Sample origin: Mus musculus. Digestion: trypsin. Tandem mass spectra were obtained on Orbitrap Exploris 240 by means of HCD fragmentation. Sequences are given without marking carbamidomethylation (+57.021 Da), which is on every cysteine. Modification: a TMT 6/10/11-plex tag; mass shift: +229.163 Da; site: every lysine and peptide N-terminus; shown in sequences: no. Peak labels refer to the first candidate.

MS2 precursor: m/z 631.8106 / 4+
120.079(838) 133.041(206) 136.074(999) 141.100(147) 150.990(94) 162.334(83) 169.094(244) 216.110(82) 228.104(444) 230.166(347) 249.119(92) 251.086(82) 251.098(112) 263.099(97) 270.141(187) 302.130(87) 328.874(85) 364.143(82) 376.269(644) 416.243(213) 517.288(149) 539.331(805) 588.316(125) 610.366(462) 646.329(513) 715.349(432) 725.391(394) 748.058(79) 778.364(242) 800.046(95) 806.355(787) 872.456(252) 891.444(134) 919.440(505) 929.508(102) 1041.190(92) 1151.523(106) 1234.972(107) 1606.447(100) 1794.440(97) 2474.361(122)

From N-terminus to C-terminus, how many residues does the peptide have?
17 residues in total.

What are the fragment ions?
y1 376.27; y2 539.33; y3 610.37; y4 725.39; y5 872.46; b1 416.24; b2 517.29; b3 646.33; b4 806.36; b5 919.44; b7-18 1151.52; a4 778.36; a5 891.44; int(PA-28) 141.10; int(PA) 169.09; int(TF) 249.12; int(YS) 251.10; int(FD) 263.10; int(PAT) 270.14; int(SVD) 302.13; int(TFD) 364.14; Imm-F 120.08; Imm-C(cam) 133.04; Imm-Y 136.07; cleaved tag 230.17

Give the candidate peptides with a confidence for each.
WTECLYSVDPATFDAYK
Estimated probability: 99%

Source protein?
Oxysterol-binding protein-related protein 1 (Osbpl1a, Q91XL9), residues 775 to 791.

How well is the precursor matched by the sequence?
By calculation the m/z is 631.8172, which means an error of -10.5 ppm.

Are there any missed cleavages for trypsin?
No.